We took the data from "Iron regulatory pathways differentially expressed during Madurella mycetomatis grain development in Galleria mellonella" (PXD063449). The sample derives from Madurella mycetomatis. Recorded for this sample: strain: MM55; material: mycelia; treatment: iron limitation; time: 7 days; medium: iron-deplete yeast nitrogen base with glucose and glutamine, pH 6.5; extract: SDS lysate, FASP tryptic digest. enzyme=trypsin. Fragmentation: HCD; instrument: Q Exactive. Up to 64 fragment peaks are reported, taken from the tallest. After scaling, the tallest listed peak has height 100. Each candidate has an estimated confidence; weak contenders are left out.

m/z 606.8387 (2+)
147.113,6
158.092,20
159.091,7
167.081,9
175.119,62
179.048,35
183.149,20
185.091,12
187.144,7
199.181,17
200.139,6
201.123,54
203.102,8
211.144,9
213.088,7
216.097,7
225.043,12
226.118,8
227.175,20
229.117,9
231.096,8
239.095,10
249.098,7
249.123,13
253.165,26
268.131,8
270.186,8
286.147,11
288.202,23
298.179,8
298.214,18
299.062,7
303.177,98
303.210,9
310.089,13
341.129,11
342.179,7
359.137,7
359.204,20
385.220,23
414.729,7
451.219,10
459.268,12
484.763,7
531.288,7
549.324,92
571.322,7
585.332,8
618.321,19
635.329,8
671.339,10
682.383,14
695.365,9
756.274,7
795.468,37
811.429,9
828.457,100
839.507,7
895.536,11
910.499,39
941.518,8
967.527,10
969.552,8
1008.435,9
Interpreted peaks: y1+ (175.119), y3+ (303.177), y5+ (531.288), y6+ (618.321), y8+ (828.457), y8++ (414.729), y10++ (549.324), b2+ (229.117), b3+ (385.220), b5++ (298.179), b6+ (682.383), b7+ (795.468), b8+ (910.499), b9+ (967.527), y1-NH3+ (158.092), y3-NH3+ (286.147), y8-NH3+ (811.429), a2+ (201.123), PL-CO internal (183.149), PL internal (211.144)
Peptide: DLRPLSLDGAR
Confidence: 99%
Competing matches: none in contention
Elemental formula: C51H89N17O17
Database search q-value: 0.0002
Protein: Serine hydroxymethyltransferase (MMYC01_205731, A0A175W0X3)
Position in protein: 354-364
Precursor neutral mass: 1211.663 Da
Peptide ends: one end was not made by the enzyme
Residues the ladder does not order: P4-L5